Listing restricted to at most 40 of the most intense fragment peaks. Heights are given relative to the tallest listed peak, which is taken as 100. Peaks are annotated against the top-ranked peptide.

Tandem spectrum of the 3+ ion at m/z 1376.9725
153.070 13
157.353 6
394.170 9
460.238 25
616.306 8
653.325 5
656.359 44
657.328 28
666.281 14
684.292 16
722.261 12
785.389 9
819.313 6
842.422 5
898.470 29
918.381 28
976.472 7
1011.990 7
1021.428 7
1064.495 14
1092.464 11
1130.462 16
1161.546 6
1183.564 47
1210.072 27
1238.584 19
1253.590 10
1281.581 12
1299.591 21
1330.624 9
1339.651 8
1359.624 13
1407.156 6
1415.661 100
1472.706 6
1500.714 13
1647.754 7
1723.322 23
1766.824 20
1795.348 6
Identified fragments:
m/z 1766.824: y(15)
m/z 1238.584: b(22) 2+
m/z 1795.348: b(32) 2+
Possible peptides:
* VEMENQIYAIPEDIMRGSGTQLFDHIAECLANFMDK [low]

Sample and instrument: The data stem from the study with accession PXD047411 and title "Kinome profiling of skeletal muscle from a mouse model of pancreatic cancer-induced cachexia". Source organism: Mus musculus. Recorded for this sample: strain: C57BL/6J; material: quadriceps muscle; extract: multiplexed kinase inhibitor bead enrichment. Digested with trypsin. Measured on Q Exactive HF (HCD).